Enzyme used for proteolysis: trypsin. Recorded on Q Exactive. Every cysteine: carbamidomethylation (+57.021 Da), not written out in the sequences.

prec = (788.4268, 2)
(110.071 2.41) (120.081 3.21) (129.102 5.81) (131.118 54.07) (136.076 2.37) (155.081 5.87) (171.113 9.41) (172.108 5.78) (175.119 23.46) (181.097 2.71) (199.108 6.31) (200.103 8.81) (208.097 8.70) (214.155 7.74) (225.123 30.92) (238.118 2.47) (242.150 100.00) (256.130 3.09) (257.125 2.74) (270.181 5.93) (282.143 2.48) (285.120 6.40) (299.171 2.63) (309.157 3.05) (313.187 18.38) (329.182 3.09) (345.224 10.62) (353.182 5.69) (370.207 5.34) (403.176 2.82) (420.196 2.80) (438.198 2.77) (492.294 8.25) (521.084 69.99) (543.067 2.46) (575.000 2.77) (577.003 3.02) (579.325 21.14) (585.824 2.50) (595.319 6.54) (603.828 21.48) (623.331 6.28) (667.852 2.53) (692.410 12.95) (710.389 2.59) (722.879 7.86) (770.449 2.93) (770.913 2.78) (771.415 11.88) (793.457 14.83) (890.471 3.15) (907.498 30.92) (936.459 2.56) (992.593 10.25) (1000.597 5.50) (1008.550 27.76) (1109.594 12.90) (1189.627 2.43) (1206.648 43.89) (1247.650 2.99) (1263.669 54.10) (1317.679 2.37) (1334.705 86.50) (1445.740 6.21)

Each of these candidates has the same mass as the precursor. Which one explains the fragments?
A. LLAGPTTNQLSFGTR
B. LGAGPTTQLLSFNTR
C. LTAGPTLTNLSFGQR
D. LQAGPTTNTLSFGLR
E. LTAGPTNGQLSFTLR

Choice D (LQAGPTTNTLSFGLR).

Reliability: 99%
Peak labels:
* 175.119 = y1
* 345.224 = y3
* 492.294 = y4
* 579.325 = y5
* 692.410 = y6
* 793.457 = y7
* 907.498 = y8
* 1008.550 = y9
* 1109.594 = y10
* 1206.648 = y11
* 603.828 = y11 2+
* 1263.669 = y12
* 1334.705 = y13
* 667.852 = y13 2+
* 242.150 = b2
* 313.187 = b3
* 370.207 = b4
* 890.471 = y8-NH3
* 1189.627 = y11-NH3
* 595.319 = y11-NH3 2+
* 623.331 = y12-H2O 2+
* 1317.679 = y13-NH3
* 1445.740 = y14-NH3
* 722.879 = y14-H2O 2+
* 225.123 = b2-NH3
* 353.182 = b4-NH3
* 214.155 = a2
* 155.081 = internal-GP
* 171.113 = internal-GL
* 172.108 = internal-QA-CO
* 181.097 = internal-PT-H2O
* 199.108 = internal-PT
* 200.103 = internal-QA
* 238.118 = internal-GPT-H2O
* 256.130 = internal-GPT
* 257.125 = internal-QAG
* 329.182 = internal-NTL
* 120.081 = imm F